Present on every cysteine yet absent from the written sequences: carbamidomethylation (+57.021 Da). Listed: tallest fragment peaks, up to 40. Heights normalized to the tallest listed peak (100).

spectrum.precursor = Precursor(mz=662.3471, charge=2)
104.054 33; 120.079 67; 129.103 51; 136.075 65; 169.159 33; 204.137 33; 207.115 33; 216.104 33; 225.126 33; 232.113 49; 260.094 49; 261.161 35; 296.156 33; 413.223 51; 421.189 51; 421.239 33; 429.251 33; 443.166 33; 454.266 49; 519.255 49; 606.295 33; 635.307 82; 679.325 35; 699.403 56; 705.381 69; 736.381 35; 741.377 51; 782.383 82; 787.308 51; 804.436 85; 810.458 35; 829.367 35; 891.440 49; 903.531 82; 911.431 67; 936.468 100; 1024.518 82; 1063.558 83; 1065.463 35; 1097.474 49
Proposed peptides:
- FLCVVVSALCR (99%)
Formula: C58H98N16O15S2; Monoisotopic mass: 1322.6839 Da; Precursor error: -3.2 ppm; Backbone bonds with an ion: 5 of 10; Order taken from the database: F1-L2, S7-R11
Assigned peaks: imm. F at 120.079, b2 at 261.161, b3 at 421.189, y5 at 606.295, y6 at 705.381, y7 at 804.436, y9 at 1063.558

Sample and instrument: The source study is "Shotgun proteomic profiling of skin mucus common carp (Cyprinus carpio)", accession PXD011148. Sample: Cyprinus carpio. Experimental condition: material: skin mucus; treatment: non-exposed control; group: non-exposed control. The digestion used trypsin. The mass spectrometer was TripleTOF 5600.